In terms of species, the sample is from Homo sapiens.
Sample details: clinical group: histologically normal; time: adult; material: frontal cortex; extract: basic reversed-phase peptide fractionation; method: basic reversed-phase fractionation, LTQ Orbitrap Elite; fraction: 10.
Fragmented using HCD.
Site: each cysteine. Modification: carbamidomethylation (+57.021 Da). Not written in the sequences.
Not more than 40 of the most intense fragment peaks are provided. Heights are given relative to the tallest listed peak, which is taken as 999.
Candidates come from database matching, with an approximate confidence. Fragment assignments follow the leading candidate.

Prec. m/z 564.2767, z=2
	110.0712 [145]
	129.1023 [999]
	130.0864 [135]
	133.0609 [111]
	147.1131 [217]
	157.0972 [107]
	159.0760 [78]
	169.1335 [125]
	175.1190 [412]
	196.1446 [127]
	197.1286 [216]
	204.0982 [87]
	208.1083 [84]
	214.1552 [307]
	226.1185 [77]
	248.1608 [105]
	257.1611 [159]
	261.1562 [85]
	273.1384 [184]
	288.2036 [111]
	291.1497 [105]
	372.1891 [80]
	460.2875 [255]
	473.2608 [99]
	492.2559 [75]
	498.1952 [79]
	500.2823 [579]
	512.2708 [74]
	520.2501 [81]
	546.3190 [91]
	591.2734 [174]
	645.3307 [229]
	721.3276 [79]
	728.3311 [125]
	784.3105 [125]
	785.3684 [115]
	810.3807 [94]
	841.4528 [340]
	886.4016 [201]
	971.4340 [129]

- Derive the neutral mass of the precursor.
  1126.539 Da, found by subtracting 1.00728 from the m/z and multiplying the difference by 2.

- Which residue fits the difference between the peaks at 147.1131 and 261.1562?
  The separation is 114.0431, consistent with asparagine (N) at residue mass 114.0429.

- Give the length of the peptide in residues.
  A total of 10 residues.

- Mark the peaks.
  147.1131 → y(1)+
261.1562 → y(2)+
591.2734 → y(5)+
728.3311 → y(6)+
886.4016 → y(8)+
129.1023 → y(1)-H2O+
130.0864 → y(1)-NH3+
372.1891 → y(3)-NH3+
520.2501 → b(5)-NH3+
721.3276 → b(7)-H2O+
214.1552 → a(2)+
110.0712 → immonium H

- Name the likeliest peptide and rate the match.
  QISAHSDQNK
Reliability: 0.99

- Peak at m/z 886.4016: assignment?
  mz=886.4016; ion=y(8)+; description=the last 8 residues (SAHSDQNK), charge 1+